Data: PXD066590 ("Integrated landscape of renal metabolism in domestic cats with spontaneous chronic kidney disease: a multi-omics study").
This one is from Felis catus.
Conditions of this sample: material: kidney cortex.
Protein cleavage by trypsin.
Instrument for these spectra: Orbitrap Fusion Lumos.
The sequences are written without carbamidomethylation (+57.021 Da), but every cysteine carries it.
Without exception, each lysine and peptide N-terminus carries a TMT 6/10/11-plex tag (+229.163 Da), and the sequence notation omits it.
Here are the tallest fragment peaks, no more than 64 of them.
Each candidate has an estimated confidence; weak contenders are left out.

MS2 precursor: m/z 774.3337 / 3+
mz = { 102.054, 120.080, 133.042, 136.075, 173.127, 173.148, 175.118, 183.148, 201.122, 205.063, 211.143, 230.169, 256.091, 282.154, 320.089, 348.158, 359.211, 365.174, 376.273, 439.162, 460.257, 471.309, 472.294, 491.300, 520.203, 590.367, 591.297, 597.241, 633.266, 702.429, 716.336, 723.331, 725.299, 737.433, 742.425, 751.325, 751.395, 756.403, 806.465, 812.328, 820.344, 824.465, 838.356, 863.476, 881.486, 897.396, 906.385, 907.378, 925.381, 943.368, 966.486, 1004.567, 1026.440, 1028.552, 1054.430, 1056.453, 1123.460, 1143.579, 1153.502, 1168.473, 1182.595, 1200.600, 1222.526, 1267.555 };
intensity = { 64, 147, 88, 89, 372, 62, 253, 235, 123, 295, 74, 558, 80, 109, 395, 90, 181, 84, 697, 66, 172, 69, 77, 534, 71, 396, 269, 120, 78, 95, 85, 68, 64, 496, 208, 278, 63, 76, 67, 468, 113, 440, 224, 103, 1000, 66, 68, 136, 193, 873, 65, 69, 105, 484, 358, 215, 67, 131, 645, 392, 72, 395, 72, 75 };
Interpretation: ETMCSSENPIMSQCFDR (confident, 99%)
Modified residues: only the fixed ones
Elemental formula: C90[13C]4H150N25[15N]O34S4
Theoretical neutral mass: 2319.9795 Da
Error: -0.1 ppm
Bonds covered: 14 of 16
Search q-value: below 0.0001
Protein match: Myosin IC (MYO1C, A0ABI8ALD7)
Residues the ladder does not order: C14-D16
Annotated peaks:
102.054	imm E
120.080	imm F
133.042	imm C(cam)
175.118	y1
230.169	cleaved tag
359.211	b1
460.257	b2
591.297	b3
597.241	y4
723.331	a4
725.299	y5
751.325	b4
812.328	y6
820.344	b5-18
838.356	b5
897.396	a6
907.378	b6-18
925.381	b6
943.368	y7
1026.440	a7
1054.430	b7
1056.453	y8
1153.502	y9
1168.473	b8
1267.555	y10